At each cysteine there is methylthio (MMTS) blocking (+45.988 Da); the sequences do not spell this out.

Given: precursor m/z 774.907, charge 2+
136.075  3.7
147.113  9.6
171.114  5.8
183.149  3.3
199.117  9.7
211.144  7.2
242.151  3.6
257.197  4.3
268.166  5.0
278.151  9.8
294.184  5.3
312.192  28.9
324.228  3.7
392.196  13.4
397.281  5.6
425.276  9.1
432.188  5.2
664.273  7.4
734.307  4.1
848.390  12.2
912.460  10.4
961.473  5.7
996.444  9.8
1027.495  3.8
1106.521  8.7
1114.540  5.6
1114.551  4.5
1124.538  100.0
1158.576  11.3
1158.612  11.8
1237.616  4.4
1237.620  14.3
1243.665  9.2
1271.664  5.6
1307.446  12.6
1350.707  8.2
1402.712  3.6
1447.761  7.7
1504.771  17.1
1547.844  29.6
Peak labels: 147.113 y_1, 278.151 y_2, 1124.538 y_10, 1237.620 y_11, 1350.707 y_12, 1447.761 y_13, 312.192 b_3, 425.276 b_4, 1158.576 b_11, 1271.664 b_12, 1402.712 b_13, 1106.521 y_10-H2O, 294.184 b_3-H2O, 171.114 a_2, 397.281 a_4, 1243.665 a_12, 183.149 internal PL-CO, 211.144 internal PL, 324.228 internal PLL
Proposed peptides:
1) TPLLPDSAQVNIMK with a sodium ion in place of a proton (+21.982 Da) (unlocalised) [0.45]
2) TPILPDSAQVNIMK with a sodium ion in place of a proton (+21.982 Da) (unlocalised) [0.45]
Measured neutral mass: 1547.799 Da

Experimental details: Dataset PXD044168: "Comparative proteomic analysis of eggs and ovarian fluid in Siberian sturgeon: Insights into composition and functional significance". Derived from Acipenser baerii. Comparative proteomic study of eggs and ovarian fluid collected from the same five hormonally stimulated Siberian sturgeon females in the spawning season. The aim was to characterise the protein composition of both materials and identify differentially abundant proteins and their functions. Digestion: trypsin. Tandem mass spectra were obtained on Orbitrap Exploris 480.